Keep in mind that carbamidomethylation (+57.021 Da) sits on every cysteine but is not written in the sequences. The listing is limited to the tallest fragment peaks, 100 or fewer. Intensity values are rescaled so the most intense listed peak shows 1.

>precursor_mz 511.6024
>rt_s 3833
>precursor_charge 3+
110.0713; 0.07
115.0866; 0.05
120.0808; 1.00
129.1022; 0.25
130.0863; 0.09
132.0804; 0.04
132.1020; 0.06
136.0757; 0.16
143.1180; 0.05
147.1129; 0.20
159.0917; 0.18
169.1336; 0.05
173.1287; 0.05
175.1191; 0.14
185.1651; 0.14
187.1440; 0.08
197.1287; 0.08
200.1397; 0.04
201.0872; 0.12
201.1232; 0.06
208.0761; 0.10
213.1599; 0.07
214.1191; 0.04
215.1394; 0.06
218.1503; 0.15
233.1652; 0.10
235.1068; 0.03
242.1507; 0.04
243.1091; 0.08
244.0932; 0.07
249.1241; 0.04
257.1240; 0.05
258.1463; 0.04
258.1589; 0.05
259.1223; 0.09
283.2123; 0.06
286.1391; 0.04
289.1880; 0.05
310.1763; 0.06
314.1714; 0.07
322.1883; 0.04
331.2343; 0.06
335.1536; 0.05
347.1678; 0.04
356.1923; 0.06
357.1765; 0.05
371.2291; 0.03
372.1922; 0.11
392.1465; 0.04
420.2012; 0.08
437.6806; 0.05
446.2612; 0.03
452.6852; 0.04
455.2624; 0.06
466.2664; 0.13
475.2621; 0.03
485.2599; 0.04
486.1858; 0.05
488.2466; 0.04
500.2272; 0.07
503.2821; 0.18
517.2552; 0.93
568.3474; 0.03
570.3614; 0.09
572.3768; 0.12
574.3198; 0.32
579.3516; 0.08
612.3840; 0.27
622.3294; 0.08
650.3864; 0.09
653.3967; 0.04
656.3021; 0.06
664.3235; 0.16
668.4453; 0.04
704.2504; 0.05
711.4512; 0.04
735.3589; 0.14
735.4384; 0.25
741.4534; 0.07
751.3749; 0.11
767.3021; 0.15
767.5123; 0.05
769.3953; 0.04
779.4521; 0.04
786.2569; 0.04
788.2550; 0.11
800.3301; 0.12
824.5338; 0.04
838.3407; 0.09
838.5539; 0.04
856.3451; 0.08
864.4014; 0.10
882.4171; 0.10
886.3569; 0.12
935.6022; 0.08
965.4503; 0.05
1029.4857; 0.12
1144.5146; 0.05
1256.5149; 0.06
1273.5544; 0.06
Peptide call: VLNQLTEAFPNMR
How sure: 0.99
Calculated monoisotopic mass: 1531.7817 Da; Explained intensity: 31%; Residues whose order the peaks leave open: V1-L2, N3-Q4, N11-M12
Peak annotations: F immonium = 120.08; y1+ = 175.12; a2+ = 185.17; b2+ = 213.16; b3-NH3+ = 310.18; internal LNQ = 356.19; y3+ = 420.20; b4+ = 455.26; y4-NH3+ = 500.23; y4+ = 517.26; b5+ = 568.35; y5+ = 664.32; y6+ = 735.36; y7+ = 864.40; y8+ = 965.45

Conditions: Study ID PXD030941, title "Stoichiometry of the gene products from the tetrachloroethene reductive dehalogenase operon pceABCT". Proteins were cut into peptides with trypsin. For these measurements the instrument was Orbitrap Exploris 480.